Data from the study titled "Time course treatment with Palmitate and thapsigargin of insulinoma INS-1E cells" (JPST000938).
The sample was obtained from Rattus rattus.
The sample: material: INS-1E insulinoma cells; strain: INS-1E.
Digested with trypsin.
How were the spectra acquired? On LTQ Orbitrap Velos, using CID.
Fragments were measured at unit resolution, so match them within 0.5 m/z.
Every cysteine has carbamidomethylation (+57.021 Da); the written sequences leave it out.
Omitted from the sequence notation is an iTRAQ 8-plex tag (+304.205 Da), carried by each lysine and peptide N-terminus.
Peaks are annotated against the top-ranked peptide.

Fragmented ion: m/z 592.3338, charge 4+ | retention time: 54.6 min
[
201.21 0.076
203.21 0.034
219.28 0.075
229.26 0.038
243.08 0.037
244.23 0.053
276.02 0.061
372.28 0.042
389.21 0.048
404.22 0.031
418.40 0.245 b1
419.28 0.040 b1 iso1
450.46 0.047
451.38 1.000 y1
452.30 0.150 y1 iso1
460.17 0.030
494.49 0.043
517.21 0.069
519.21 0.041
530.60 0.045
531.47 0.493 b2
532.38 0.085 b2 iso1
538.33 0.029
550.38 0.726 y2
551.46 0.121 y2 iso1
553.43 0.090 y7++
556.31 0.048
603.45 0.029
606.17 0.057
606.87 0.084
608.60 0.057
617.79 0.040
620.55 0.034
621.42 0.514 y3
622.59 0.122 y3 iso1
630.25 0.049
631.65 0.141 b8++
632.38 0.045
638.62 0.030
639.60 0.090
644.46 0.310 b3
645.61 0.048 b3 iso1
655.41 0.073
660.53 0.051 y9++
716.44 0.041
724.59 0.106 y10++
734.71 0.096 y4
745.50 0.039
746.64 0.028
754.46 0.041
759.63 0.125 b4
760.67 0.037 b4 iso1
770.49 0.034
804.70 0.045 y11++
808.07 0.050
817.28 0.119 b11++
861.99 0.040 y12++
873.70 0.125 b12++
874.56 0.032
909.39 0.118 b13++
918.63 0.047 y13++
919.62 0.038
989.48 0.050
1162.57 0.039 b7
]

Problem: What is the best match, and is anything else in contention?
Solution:
1. LLLDCQDVENQLAVK, 0.99

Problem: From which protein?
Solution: Nesprin-2 (Syne2, A0A8I5ZNW6, Rattus norvegicus), residues 5206 to 5220 (other genes whose proteins hold it: 1).

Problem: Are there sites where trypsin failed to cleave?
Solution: None were missed.